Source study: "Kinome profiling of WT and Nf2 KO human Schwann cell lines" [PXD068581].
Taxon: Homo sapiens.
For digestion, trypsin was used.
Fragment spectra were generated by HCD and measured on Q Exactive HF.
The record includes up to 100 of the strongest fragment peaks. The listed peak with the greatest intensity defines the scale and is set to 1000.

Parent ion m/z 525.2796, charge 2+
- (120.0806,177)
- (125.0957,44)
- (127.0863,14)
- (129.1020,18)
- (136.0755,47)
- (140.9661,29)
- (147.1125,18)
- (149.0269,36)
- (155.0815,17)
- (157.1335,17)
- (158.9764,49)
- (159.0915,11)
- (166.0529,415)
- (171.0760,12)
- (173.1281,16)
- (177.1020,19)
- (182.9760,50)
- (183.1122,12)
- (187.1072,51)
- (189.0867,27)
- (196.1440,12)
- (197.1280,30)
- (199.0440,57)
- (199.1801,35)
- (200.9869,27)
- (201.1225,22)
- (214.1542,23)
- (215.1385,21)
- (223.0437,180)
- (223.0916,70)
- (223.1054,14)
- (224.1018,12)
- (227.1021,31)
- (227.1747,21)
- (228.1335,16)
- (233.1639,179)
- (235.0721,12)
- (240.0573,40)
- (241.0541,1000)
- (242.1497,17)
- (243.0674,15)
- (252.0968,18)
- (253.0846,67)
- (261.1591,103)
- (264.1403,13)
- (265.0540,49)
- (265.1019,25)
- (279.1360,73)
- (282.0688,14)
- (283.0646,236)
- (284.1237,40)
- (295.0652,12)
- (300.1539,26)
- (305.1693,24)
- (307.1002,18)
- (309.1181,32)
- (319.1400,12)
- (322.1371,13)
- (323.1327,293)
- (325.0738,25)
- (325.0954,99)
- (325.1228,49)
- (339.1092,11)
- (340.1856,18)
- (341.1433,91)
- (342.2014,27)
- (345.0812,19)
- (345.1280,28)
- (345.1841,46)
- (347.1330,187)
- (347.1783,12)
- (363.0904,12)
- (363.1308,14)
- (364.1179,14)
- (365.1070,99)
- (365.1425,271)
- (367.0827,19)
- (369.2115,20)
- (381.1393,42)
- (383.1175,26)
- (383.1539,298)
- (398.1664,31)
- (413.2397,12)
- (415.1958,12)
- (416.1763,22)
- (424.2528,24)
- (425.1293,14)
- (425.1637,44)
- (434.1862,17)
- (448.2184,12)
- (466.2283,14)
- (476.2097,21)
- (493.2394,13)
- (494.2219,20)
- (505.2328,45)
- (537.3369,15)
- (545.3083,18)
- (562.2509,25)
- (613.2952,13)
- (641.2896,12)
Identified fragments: no assignments
Sequence: no confident match
Precursor neutral mass: 1048.545 Da